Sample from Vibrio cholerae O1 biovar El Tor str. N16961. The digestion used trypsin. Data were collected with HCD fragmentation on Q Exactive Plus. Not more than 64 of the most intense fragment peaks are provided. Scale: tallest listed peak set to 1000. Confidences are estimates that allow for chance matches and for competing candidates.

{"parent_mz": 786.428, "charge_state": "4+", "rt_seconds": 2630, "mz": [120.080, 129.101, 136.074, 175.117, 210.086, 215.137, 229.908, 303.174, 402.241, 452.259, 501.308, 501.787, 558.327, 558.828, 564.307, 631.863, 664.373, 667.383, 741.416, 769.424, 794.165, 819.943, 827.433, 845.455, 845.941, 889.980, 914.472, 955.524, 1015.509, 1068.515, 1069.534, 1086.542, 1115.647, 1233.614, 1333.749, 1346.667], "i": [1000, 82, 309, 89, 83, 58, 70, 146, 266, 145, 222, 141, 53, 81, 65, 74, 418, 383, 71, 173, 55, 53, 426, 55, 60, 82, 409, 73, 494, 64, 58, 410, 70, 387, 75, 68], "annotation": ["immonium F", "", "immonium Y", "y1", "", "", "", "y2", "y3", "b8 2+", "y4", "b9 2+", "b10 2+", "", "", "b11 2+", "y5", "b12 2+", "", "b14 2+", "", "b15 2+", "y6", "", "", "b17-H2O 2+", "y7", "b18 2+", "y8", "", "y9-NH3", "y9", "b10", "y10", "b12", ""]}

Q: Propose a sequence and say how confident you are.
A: LRPLHTNAVIFAFGTSALFATSYYVVQR, probability 99%

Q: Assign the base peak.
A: What appears at m/z 120.080 is immonium F, namely the immonium ion of phenylalanine.